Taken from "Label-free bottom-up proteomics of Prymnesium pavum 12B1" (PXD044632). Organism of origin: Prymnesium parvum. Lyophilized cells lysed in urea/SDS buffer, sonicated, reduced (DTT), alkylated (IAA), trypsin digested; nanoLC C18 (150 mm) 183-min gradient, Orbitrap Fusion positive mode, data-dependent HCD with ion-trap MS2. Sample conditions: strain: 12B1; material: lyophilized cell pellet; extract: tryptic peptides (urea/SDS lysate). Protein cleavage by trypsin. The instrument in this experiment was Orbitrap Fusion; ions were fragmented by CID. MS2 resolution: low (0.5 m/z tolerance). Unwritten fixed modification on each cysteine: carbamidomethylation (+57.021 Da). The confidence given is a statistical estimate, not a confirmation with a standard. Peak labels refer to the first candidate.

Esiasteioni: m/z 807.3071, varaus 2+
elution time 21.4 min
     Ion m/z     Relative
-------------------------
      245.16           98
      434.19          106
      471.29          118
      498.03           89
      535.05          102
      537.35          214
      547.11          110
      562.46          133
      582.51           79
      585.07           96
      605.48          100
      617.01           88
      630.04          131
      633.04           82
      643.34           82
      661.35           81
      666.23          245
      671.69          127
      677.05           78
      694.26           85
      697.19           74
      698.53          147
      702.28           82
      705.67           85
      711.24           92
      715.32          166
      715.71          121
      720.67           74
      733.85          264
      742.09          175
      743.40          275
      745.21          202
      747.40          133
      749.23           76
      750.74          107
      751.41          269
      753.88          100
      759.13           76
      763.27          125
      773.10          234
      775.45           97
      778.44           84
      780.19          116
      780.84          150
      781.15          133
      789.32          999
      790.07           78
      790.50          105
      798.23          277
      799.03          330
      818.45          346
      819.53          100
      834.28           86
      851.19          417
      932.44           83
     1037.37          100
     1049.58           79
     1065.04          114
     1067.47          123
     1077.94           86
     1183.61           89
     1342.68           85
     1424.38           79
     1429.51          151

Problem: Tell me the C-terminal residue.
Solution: Arginine (R)

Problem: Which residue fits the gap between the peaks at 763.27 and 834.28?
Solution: Spacing 71.01 -> alanine (A), residue mass 71.04.

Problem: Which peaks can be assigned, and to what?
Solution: y4 537.35 | y5 +E 666.23 | y6 +N 780.19 | y7 +A 851.19 | y9 +TD 1067.47 | y11(2+) +CD 671.69 | y12 +S 1429.51 | y12(2+) 715.32 | y13(2+) +A 750.74 | b5 547.11 | b7 +TD 763.27 | b8 +A 834.28 | y2-NH3 245.16 | b7-H2O 745.21 | parent-H2O(2+) 798.23

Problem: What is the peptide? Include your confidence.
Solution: IASCDTDANECDSR
Conf.: very strong

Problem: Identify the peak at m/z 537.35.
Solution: Ion y4 is the peak at m/z 537.35: the last 4 residues (CDSR), charge 1+.